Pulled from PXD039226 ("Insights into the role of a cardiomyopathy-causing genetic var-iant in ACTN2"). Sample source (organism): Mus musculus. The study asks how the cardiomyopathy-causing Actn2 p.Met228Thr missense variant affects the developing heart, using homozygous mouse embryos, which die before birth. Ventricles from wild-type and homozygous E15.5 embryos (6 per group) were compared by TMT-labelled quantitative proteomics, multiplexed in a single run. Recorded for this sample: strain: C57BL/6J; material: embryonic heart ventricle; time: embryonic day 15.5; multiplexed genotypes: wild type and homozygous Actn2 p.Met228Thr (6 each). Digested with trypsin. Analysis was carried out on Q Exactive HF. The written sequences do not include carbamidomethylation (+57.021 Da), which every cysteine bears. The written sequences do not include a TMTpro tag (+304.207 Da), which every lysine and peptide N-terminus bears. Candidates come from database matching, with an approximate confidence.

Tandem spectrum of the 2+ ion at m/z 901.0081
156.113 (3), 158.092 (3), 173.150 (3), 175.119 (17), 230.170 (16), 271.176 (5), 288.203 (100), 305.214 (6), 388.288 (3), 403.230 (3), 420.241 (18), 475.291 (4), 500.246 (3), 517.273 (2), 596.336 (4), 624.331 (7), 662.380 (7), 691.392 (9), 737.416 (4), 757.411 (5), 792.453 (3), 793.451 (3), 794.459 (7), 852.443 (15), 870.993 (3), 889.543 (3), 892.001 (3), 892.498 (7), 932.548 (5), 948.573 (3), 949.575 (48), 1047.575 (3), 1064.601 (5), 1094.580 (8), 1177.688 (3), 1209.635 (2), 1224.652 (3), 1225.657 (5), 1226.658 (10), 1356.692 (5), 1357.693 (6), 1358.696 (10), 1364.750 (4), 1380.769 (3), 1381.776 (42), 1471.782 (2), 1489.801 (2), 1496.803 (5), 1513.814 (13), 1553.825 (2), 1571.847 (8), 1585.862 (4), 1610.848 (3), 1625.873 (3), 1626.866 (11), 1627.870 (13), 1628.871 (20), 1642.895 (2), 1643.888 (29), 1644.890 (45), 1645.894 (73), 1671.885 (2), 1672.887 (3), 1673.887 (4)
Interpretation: DGFIDKNDLR
Estimated confidence: 99%
Could also be: -
Modifications: only the fixed ones | Calculated mass: 1800.0027 Da | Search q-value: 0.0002 | Protein match: Myosin regulatory light chain 2, ventricular/cardiac muscle isoform (Myl2, P51667) | Precursor neutral mass: 1800.002 Da | Order not shown by the fragments: G2-F3
Fragment ions: y2 (288.203), y5 (949.575), y9 (1381.776), b1 (420.241), y1 (175.119), b5 (852.443), b8 (1513.814), y9(2+) (691.392), int(DKN) (662.380), precursor-17(2+) (892.498), b3 (624.331), tag ion (305.214), y6 (1064.601), y5-17 (932.548), y2-17 (271.176), b8(2+) (757.411), y5(2+) (475.291), b4 (737.416), a3 (596.336), y9-17 (1364.750), y7 (1177.688), y1-17 (158.092), y4-17 (500.246), y6-17 (1047.575), precursor-18(2+) (892.001), b7-18 (1380.769), y3 (403.230), y4 (517.273)